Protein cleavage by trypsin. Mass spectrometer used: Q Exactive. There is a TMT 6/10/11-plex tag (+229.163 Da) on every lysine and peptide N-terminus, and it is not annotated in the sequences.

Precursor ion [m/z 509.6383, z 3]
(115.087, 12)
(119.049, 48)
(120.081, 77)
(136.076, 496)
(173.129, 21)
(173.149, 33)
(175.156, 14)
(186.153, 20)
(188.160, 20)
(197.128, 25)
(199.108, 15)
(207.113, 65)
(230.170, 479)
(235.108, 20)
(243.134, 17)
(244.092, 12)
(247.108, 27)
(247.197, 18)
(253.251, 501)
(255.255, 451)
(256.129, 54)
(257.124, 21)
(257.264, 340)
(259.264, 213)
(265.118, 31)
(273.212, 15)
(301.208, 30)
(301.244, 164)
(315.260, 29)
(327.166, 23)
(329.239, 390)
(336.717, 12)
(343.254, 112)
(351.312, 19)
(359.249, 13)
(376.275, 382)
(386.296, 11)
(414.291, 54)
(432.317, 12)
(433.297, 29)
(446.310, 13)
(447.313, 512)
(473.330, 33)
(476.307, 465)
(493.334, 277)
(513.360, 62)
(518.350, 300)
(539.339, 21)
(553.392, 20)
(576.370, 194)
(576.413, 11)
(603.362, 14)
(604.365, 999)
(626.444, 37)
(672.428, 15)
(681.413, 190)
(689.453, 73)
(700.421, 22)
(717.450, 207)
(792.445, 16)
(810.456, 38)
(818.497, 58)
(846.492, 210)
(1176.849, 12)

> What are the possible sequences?
VFQIEYAAK
Match probability: 0.99
Other candidates: none

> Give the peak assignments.
120.081 (F immonium), 136.076 (Y immonium), 207.113 (YA-CO internal), 230.170 (intact tag), 235.108 (YA internal), 243.134 (IE internal), 301.244 (a1), 329.239 (b1), 359.249 (y1-NH3), 376.275 (y1), 447.313 (y2), 476.307 (b2), 518.350 (y3), 576.370 (a3), 604.365 (b3), 681.413 (y4), 689.453 (a4), 700.421 (b4-NH3), 717.450 (b4), 792.445 (y5-H2O), 810.456 (y5), 818.497 (a5), 846.492 (b5)